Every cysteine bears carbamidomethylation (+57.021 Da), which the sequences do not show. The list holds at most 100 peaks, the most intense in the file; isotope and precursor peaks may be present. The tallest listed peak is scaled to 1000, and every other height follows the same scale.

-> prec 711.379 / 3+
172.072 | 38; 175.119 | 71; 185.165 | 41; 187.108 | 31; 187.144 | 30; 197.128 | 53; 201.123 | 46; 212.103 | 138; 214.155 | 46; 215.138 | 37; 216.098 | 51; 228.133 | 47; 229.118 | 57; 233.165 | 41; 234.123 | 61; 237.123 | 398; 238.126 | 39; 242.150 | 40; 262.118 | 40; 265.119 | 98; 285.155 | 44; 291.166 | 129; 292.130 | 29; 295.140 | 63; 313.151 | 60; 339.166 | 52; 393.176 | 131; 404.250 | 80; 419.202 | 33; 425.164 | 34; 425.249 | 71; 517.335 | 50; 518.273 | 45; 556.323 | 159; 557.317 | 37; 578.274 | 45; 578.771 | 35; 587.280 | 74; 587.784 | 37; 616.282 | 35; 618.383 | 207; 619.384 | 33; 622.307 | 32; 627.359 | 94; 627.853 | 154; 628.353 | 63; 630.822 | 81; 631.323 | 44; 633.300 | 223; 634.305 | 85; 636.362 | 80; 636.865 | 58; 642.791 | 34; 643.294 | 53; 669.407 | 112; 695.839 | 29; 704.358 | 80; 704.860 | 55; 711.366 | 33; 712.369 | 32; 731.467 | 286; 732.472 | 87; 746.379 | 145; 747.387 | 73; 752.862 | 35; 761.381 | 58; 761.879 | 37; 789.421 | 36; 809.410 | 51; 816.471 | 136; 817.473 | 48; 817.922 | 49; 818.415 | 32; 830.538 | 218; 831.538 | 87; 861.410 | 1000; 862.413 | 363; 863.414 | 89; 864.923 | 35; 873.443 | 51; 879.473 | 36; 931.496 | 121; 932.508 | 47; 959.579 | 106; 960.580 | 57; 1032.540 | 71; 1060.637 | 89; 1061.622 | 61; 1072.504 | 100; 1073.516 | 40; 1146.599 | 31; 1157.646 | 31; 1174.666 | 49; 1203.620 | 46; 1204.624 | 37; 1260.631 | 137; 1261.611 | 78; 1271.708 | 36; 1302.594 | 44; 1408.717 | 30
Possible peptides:
1. RFDVDLDPNTEVITLIGSK | 0.99
Modified residues: none | Formula: C94H154N24O32 | Explained intensity: 60% | Cleavages seen: 14 of 18 | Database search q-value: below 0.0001 | Protein match: LL-diaminopimelate aminotransferase (dapL, O66630) | Measured neutral mass: 2131.115 Da
Marked peaks: {"187.144": "internal IT-CO", "197.128": "internal IT-H2O", "201.123": "internal DL-CO", "212.103": "internal PN", "215.138": "internal IT", "216.098": "internal NT", "229.118": "internal DL", "291.166": "y3", "295.140": "internal PNT-H2O", "313.151": "internal PNT", "404.250": "y4", "419.202": "b3", "517.335": "y5", "518.273": "b4", "578.274": "b10-H2O²⁺", "578.771": "b10-H2O²⁺ iso1", "587.280": "b10²⁺", "587.784": "b10²⁺ iso1", "618.383": "y6", "619.384": "y6 iso1", "627.359": "y12-H2O²⁺", "627.853": "y12-NH3²⁺", "628.353": "y12-NH3²⁺ iso1", "633.300": "b5", "634.305": "b5 iso1", "636.362": "y12²⁺", "636.865": "y12²⁺ iso1", "642.791": "b11-H2O²⁺", "643.294": "b11-NH3²⁺", "731.467": "y7", "732.472": "y7 iso1", "746.379": "b6", "747.387": "b6 iso1", "830.538": "y8", "831.538": "y8 iso1", "861.410": "b7", "862.413": "b7 iso1", "863.414": "b7 iso2", "959.579": "y9", "960.580": "y9 iso1", "1060.637": "y10", "1072.504": "b9", "1073.516": "b9 iso1", "1157.646": "y11-NH3", "1174.666": "y11", "1271.708": "y12", "1302.594": "b11"}

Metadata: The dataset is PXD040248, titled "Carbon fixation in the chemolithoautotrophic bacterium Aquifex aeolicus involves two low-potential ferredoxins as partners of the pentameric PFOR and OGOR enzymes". The sample was sourced from Aquifex aeolicus. The peptides result from digestion with trypsin. Note that the data were acquired on Q Exactive with HCD fragmentation.